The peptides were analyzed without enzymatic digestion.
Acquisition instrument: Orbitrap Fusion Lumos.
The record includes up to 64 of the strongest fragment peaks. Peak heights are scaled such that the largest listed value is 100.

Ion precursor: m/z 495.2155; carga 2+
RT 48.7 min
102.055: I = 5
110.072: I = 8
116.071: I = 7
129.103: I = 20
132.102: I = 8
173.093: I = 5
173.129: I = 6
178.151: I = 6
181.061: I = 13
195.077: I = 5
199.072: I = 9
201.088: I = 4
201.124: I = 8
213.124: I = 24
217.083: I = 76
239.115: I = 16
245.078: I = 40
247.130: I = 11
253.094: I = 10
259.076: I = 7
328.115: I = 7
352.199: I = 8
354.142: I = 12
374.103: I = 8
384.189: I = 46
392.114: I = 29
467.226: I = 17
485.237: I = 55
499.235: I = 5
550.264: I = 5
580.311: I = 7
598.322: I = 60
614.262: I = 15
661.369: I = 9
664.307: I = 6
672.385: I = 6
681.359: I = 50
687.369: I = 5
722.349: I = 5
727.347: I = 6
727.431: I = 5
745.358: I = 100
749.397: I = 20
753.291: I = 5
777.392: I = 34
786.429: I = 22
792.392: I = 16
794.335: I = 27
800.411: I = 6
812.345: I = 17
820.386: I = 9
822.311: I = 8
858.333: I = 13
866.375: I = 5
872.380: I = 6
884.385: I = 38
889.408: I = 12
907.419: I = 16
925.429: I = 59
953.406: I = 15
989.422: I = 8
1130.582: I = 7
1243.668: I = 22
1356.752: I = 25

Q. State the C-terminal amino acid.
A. Residue: leucine or isoleucine (L/I).

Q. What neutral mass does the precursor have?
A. Multiplying (m/z − 1.00728) by 2 gives a neutral mass of 988.416 Da.

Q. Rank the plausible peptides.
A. DEM[+15.9949]LTHDI - 0.99

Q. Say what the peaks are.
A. y1 +I at 132.102, y2 +D at 247.130, y3 +H at 384.189, y4 +T at 485.237, y5 +L at 598.322, y6 +M[+15.9949] at 745.358, b2 +DE at 245.078, b3 +M[+15.9949] at 392.114, b7 at 858.333, y4-H2O at 467.226, y5-H2O at 580.311, y6-CH4SO at 681.359, y6-H2O at 727.347, b3-CH4SO at 328.115, b3-H2O at 374.103, b7-CH4SO at 794.335, a2 at 217.083, parent at 989.422, internal TH at 239.115, internal HD at 253.094, internal LTH at 352.199, internal THD at 354.142, internal M[+15.9949]LTH at 499.235, imm. E at 102.055, imm. H at 110.072

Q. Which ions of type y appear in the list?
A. y1, y2, y3, y4, y5 and y6.

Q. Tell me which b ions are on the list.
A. b2, b3 and b7.

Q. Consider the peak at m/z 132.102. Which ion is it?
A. Peak m/z 132.102 -> y1: the last residue (I), charge 1+.